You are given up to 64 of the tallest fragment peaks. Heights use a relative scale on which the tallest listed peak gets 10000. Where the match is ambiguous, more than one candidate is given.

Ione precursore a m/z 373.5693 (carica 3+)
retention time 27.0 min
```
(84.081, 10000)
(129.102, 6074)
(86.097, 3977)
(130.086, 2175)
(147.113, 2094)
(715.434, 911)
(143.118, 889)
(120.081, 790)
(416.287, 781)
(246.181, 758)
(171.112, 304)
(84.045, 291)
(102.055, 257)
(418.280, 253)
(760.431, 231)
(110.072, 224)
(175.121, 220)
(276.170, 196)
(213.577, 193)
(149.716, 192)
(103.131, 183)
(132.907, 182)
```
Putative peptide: KFKGLEGLVK
Confidence in the match: firm, 99%
Error: +0.1 ppm | Explained intensity: 92% | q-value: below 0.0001 | Precursor neutral mass: 1117.686 Da
Marked peaks: 84.045 (imm E-H2O), 84.081 (imm K-NH3), 86.097 (imm L/I), 102.055 (imm E), 120.081 (imm F), 129.102 (y1-H2O), 130.086 (y1-NH3), 147.113 (y1), 246.181 (y2), 276.170 (b2), 416.287 (y4), 715.434 (y7), 760.431 (b7)

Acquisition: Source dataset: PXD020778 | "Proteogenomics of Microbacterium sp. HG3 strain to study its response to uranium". The sample material stems from Microbacterium sp. Sample details: strain: HG3. The protease here was trypsin. Instrument = Q Exactive HF.